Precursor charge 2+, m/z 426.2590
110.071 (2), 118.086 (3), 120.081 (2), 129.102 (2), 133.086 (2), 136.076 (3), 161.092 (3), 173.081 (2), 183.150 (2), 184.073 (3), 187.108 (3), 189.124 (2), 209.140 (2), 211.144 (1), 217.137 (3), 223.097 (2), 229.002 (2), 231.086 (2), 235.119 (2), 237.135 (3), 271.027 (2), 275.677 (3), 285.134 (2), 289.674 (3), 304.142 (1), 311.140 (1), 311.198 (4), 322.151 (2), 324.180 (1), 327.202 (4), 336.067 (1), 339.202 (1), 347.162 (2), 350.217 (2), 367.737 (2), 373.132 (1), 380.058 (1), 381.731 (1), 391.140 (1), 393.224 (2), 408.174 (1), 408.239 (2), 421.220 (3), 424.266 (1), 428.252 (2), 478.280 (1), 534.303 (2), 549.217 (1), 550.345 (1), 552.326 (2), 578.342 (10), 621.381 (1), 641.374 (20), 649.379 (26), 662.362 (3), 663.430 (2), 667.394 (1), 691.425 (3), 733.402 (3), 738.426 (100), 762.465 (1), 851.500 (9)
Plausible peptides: {"LPGRPGLAA": 0.99}
Modifications: none; Elemental formula: C38H66N12O10; Calculated mass: 850.5025 Da; Bonds covered: 6 of 8; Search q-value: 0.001; Organism: Homo sapiens
Marked peaks: 738.426 is y8; 641.374 is y7; 578.342 is b6; 161.092 is y2; 289.674 is b6(2+); 691.425 is b7; 183.150 is a2; 428.252 is y5; 663.430 is a7; 408.239 is int. PGRP; 211.144 is b2; 550.345 is a6; 762.465 is b8; 339.202 is int. PGLA; 381.731 is b8(2+); 424.266 is b4

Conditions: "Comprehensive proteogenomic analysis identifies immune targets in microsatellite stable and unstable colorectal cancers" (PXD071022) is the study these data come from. Species sampled: Homo sapiens. Experimental condition: material: primary tumor tissue (large intestine); clinical group: mucinous adenocarcinoma; extract: HLA class I peptides (W6/32 immunoprecipitation). The analysis was done without digesting the sample with a protease. The instrument used was Orbitrap Ascend.